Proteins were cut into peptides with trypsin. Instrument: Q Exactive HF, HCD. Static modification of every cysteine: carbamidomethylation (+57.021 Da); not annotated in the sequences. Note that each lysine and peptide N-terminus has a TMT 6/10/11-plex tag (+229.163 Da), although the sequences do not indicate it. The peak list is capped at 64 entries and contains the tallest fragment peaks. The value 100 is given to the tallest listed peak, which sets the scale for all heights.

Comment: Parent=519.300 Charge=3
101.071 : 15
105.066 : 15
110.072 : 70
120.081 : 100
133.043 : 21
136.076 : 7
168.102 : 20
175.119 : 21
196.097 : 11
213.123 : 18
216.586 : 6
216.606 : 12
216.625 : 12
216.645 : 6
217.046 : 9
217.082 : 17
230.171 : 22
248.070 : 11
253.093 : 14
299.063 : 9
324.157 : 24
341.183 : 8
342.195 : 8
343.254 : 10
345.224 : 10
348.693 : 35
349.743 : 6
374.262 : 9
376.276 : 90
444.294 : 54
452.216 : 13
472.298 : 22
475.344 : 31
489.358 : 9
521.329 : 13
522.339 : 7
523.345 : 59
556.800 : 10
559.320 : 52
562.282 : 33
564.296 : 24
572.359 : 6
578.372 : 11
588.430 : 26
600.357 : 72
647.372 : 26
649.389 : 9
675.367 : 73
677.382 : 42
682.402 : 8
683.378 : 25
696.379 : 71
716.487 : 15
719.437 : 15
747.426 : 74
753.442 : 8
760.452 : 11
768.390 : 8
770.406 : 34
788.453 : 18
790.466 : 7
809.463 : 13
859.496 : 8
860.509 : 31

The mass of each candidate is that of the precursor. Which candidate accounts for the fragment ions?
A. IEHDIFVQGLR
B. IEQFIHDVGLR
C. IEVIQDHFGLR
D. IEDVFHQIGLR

Selected: B, IEQFIHDVGLR. Count the b and y ions that match: 5 for A, 13 for B, 4 for C and 4 for D.

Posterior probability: 99%
Peak identities:
175.119: y1
345.224: y3
444.294: y4
559.320: y5
696.379: y6
348.693: y6^2
809.463: y7
343.254: b1
472.298: b2
600.357: b3
747.426: b4
860.509: b5
556.800: b7^2
572.359: a3
253.093: internal HD
101.071: immonium Q
110.072: immonium H
120.081: immonium F
230.171: tag ion